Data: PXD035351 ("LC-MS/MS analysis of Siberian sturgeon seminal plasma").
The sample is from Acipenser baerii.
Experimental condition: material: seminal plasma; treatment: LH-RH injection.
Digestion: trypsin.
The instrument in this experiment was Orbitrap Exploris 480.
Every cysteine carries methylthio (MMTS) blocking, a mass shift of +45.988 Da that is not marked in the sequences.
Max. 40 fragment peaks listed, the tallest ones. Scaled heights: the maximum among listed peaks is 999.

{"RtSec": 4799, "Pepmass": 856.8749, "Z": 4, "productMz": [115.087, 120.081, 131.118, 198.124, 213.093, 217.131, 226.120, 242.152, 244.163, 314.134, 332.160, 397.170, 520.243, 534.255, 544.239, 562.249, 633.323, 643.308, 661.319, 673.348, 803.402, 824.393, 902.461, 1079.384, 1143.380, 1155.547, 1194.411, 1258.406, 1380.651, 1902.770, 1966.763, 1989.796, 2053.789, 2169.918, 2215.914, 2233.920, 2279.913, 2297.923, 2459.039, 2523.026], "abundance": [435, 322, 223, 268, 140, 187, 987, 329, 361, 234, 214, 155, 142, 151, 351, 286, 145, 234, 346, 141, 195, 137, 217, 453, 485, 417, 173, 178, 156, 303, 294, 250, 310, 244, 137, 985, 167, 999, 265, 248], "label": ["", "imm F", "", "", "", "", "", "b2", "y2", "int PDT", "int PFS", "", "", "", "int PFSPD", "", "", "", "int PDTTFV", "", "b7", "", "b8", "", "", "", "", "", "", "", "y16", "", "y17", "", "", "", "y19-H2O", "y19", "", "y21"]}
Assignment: IQPDTTFVPQPFSPDMFHLDPDMCDMEPK (prob. 90%)
Modifications: only the fixed ones; Formula: C151H222N34O47S5; Calculated monoisotopic mass: 3423.4630 Da; Matched intensity: 37%; Bond coverage: 7 of 28; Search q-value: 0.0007; Protein match: Serum albumin 2 (EOD39_11471, A0A662YVA5); Protein positions: 555-583; Precursor neutral mass: 3423.470 Da